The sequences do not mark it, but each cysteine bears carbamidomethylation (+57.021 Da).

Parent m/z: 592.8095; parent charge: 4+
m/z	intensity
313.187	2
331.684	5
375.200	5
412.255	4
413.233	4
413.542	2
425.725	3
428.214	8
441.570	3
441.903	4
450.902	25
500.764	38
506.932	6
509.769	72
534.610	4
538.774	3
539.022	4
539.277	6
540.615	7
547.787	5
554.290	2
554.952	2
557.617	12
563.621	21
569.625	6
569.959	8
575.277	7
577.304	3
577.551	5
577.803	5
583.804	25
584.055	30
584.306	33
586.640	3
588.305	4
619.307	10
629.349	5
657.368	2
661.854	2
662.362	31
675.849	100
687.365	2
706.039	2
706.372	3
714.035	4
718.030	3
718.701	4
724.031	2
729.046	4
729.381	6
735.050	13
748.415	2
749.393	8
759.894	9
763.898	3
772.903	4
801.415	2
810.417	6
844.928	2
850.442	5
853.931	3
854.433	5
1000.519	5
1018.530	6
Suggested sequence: VVHGTERTGHYLPATSPRVGSF 0.90
Modifications: none
Formula: C105H162N32O31
Error: +0.2 ppm
Bond coverage: 8 of 21
Neutral mass: 2367.209 Da
Fragment annotation:
| m/z | ion |
|---|---|
| 662.362 | y6 |
| 331.684 | y6 2+ |
| 749.393 | y7 |
| 375.200 | y7 2+ |
| 850.442 | y8 |
| 425.725 | y8 2+ |
| 1018.530 | y10 |
| 509.769 | y10 2+ |
| 724.031 | y20 3+ |
| 619.307 | b11 2+ |
| 675.849 | b12 2+ |
| 450.902 | b12 3+ |
| 759.894 | b14 2+ |
| 506.932 | b14 3+ |
| 810.417 | b15 2+ |
| 540.615 | b15 3+ |
| 853.931 | b16 2+ |
| 569.625 | b16 3+ |
| 706.039 | b20 3+ |
| 735.050 | b21 3+ |
| 1000.519 | y10-H2O |
| 500.764 | y10-H2O 2+ |
| 801.415 | b15-H2O 2+ |
| 844.928 | b16-H2O 2+ |
| 588.305 | parent-H2O 4+ |
| 569.959 | b16 3+ iso1 |
| 706.372 | b20 3+ iso1 |
| 854.433 | b16 2+ iso1 |

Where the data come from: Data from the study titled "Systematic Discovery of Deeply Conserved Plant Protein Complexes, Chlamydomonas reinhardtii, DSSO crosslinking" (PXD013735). The sample was prepared from Chlamydomonas reinhardtii. Sample conditions: run type: fraction series; strain: UTEX 90; material: whole-cell native extract; treatment: DSSO crosslinking (0.5 mM, 1 hour); extract: size exclusion chromatography fraction of native extract; fraction: SEC fraction 13. Proteins were digested with chymotrypsin. Setup: Orbitrap Fusion Lumos, CID.